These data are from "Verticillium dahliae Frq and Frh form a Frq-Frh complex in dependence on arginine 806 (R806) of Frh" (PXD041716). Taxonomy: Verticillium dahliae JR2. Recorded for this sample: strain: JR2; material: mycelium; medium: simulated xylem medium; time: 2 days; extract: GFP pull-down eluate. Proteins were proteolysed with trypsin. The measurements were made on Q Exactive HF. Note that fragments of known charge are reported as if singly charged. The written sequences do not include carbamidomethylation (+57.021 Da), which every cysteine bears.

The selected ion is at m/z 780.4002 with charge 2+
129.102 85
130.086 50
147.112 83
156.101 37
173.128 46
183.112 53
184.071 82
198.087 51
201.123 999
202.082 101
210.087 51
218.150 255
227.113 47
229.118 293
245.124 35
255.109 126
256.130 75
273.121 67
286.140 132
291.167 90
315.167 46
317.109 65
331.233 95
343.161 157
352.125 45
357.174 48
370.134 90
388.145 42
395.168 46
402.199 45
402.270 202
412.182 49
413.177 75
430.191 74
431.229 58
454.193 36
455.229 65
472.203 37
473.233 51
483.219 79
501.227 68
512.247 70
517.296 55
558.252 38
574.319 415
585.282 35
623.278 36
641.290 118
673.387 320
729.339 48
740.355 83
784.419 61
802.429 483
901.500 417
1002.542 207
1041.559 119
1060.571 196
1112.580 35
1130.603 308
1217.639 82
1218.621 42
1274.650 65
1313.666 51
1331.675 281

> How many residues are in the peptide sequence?
17 residues long.

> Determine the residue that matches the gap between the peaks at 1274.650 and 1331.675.
Gap of 57.025 observed, consistent with residue mass 57.021 for glycine (G).

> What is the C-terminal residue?
Lysine, symbol K.

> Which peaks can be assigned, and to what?
147.112 → y_1
218.150 → y_2
331.233 → y_3
402.270 → y_4
517.296 → y_5
574.319 → y_6
673.387 → y_7
802.429 → y_8
901.500 → y_9
1002.542 → y_10
1130.603 → y_12
1217.639 → y_13
1274.650 → y_14
1331.675 → y_15
229.118 → b_2
286.140 → b_3
343.161 → b_4
430.191 → b_5
501.227 → b_6
558.252 → b_7
129.102 → y_1-18
130.086 → y_1-17
784.419 → y_8-18
1041.559 → y_11-18
1313.666 → y_15-18
412.182 → b_5-18
483.219 → b_6-18
641.290 → b_8-18
740.355 → b_9-18
201.123 → a_2
315.167 → a_4
402.199 → a_5
473.233 → a_6
184.071 → int GGS-18
202.082 → int GGS
273.121 → int GGSA
357.174 → int GDAI

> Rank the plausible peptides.
DIGGSAGTVEVGDAIAK (confidence 99%)

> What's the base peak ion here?
The peak at m/z 201.123 comes from a_2, that is, the first 2 residues (DI), charge 1+, minus CO.